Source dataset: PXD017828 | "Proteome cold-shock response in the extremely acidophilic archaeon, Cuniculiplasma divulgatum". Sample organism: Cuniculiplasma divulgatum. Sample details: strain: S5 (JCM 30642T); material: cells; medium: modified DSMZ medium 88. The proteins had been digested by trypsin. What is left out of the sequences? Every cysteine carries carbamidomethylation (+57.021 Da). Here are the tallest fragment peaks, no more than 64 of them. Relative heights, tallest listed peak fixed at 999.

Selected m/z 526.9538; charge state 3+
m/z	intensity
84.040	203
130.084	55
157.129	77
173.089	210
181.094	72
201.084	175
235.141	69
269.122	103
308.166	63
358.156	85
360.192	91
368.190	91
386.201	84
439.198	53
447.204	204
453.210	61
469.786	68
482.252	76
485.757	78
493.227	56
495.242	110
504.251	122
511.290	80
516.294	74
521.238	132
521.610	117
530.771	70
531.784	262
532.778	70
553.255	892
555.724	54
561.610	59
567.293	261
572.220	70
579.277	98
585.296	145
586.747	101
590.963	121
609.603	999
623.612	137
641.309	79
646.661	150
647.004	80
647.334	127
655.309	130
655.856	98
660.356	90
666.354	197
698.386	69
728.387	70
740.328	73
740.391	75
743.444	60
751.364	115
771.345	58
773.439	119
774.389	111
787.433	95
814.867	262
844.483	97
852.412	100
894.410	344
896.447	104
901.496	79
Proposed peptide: VSGVVESAAIGVPHEK (60%) / something else (40%)
Neutral mass: 1577.840 Da
Ions assigned: {"y6": 666.354, "y15++": 740.391, "y1-NH3": 130.084}